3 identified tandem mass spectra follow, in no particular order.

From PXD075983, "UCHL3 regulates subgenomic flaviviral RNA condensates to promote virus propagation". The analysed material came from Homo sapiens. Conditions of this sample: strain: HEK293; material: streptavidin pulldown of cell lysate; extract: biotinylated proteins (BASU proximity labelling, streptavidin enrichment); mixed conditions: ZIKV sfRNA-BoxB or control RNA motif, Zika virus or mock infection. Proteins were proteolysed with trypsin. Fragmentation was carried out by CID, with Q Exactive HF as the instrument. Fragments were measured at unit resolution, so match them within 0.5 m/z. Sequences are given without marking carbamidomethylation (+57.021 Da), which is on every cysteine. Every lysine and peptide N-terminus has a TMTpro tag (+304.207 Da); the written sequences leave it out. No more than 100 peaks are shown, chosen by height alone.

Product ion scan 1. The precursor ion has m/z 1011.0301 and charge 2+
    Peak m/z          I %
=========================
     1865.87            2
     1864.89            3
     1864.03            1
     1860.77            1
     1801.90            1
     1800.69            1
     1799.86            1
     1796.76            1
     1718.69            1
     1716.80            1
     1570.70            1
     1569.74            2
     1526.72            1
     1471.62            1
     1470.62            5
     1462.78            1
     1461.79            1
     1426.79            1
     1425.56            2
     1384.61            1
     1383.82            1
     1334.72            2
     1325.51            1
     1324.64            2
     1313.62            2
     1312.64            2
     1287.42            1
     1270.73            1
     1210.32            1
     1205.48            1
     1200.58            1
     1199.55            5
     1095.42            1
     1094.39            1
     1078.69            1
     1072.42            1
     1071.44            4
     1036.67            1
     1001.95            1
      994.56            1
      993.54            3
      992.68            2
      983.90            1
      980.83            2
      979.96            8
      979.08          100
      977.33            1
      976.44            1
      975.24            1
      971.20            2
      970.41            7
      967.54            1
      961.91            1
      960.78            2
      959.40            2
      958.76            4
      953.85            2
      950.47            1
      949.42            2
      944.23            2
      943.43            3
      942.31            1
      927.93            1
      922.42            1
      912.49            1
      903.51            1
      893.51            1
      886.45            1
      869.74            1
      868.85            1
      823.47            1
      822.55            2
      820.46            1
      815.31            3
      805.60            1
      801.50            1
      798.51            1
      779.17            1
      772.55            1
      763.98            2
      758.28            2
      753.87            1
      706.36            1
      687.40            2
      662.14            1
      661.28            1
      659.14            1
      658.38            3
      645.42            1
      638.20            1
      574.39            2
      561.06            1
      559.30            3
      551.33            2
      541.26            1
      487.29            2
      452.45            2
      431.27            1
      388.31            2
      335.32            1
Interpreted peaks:
  559.30 y4
  687.40 y5
  815.31 y6
  943.43 y7
  1071.44 y8
  1199.55 y9
  1470.62 y12
  822.55 b5
  1334.72 b9
  823.47 b5 isotope
  1072.42 y8 isotope
  1200.58 y9 isotope
  1471.62 y12 isotope
Candidate sequences: {"M(+15.99)VSALQQQQQQQQR": "probable, 90%"}

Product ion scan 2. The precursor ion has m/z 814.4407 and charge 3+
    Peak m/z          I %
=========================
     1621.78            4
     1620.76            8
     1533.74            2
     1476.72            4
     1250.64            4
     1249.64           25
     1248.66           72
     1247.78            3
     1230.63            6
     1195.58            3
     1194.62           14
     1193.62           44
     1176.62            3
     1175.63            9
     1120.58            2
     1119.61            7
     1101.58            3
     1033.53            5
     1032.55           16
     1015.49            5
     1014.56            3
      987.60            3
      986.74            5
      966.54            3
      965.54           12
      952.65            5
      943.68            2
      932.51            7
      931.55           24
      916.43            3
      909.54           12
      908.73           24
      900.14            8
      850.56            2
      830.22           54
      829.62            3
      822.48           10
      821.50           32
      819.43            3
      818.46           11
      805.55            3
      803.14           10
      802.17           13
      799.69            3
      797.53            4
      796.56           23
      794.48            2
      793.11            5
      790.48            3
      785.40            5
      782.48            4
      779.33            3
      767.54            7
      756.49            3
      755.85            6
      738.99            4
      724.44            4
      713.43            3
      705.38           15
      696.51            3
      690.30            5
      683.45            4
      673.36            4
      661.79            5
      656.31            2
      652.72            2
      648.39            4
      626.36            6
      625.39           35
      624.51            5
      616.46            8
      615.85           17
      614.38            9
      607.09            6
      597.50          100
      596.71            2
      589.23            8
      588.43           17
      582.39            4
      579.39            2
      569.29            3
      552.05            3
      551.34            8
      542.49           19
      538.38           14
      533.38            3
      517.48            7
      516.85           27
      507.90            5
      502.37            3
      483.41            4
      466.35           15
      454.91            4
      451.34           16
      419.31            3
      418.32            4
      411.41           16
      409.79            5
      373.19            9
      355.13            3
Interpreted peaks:
  451.34 y1
  538.38 y2
  625.39 y3
  724.44 y4
  821.50 y5
  411.41 y5++
  965.54 y7
  1193.62 y9
  597.50 y9++
  755.85 y12++
  533.38 b2
  648.39 b3
  818.46 b5
  931.55 b6
  466.35 b6++
  1032.55 b7
  516.85 b7++
  1119.61 b8
  1248.66 b9
  673.36 b10++
  1476.72 b11
  738.99 b11++
  1533.74 b12
  767.54 b12++
  1620.76 b13
  1175.63 y9-H2O
  588.43 y9-H2O++
  1014.56 b7-H2O
  1101.58 b8-H2O
  1230.63 b9-H2O
  615.85 b9-H2O++
  802.17 b13-H2O++
  790.48 a5
  705.38 b4 or y11++
  908.73 y6 or b15++
  626.36 y3 isotope
  819.43 b5 isotope
  822.48 y5 isotope
  932.51 b6 isotope
  966.54 y7 isotope
  1033.53 b7 isotope
  1120.58 b8 isotope
  1194.62 y9 isotope
  1249.64 b9 isotope
  1621.78 b13 isotope
Candidate sequences: {"EVDGLLTSEPMGSPVSSK": "secure, 99%"}

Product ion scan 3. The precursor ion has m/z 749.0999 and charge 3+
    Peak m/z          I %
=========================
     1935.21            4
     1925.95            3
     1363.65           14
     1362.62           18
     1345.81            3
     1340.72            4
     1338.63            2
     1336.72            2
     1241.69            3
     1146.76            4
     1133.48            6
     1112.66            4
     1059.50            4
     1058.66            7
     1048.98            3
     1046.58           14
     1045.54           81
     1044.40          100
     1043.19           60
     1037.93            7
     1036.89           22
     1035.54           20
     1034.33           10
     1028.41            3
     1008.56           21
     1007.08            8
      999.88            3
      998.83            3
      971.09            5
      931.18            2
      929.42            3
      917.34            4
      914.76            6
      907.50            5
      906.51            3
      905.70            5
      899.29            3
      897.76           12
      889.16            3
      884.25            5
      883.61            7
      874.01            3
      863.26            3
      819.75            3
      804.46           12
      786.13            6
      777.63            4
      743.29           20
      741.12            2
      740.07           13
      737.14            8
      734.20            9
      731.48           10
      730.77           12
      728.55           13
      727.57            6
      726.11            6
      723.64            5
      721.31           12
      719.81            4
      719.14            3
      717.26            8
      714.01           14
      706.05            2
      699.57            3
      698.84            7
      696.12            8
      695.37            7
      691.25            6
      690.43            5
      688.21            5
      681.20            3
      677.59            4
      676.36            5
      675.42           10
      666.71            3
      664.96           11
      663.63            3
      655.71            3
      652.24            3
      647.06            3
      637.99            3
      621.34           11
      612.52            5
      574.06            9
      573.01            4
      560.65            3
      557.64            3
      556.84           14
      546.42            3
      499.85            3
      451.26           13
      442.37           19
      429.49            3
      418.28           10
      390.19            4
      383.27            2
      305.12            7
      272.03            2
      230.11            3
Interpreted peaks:
  451.26 y1
  883.61 y2
  442.37 y2++
  499.85 y3++
  1112.66 y4
  556.84 y4++
  1241.69 y5
  621.34 y5++
  664.96 y6++
  721.31 y7++
  786.13 y8++
  914.76 y10++
  418.28 b1
  546.42 b2
  675.42 b3
  804.46 b4
  1133.48 b7
  1362.62 b9
  897.76 b10++
  390.19 a1
  743.29 p-H2O+++
  676.36 b3 isotope
  1363.65 b9 isotope
Candidate sequences: {"LQEELSENDKK": "secure, 99%"}